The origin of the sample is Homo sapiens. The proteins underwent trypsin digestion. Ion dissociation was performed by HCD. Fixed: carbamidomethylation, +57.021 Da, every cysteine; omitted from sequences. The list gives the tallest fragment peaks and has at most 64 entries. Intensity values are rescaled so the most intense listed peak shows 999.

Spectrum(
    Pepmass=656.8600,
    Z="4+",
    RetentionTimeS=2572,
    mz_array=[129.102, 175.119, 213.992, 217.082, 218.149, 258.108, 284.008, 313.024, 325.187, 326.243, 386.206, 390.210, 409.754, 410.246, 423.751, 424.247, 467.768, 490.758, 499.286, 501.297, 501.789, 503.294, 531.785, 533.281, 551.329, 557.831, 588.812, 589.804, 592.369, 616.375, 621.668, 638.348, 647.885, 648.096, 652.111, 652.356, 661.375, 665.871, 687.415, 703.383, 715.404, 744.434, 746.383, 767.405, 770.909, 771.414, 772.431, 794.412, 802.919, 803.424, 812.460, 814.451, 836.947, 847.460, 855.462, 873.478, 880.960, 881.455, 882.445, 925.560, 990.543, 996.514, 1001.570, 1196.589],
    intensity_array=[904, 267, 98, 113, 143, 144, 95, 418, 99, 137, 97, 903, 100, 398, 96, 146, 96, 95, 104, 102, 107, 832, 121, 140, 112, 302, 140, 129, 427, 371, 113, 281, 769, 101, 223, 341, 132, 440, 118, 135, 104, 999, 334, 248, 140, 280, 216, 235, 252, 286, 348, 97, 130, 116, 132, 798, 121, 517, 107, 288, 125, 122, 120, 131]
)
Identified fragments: [(175.119, "y(1)+"), (217.082, "int SE"), (258.108, "int EGA"), (386.206, "int KEGA"), (390.210, "y(4)+"), (423.751, "b(8)-H2O++"), (424.247, "b(8)-NH3++"), (501.297, "y(10)++"), (503.294, "y(5)+"), (531.785, "b(10)-H2O++"), (557.831, "y(11)++"), (588.812, "b(11)-H2O++"), (616.375, "y(6)+"), (638.348, "b(12)-H2O++"), (652.111, "prec-H2O++++"), (652.356, "prec-NH3++++"), (665.871, "y(13)++"), (687.415, "y(7)+"), (715.404, "y(14)++"), (744.434, "y(8)+"), (746.383, "b(14)-H2O++"), (772.431, "y(15)++"), (802.919, "b(15)-H2O++"), (803.424, "b(15)-NH3++"), (836.947, "y(16)++"), (855.462, "y(9)-H2O+"), (873.478, "y(9)+"), (1001.570, "y(10)+")]
ID: QGKRPSPLSENVSELKEGAILGTGR selected as M+1, fairly high
Modified residues: none | Share of listed intensity explained: 52% | From protein: Cell division cycle-associated protein 3 (CDCA3, Q99618) | Organism: Homo sapiens | Stretches of unproven order: Q1-S9, S13-E14, G22-G24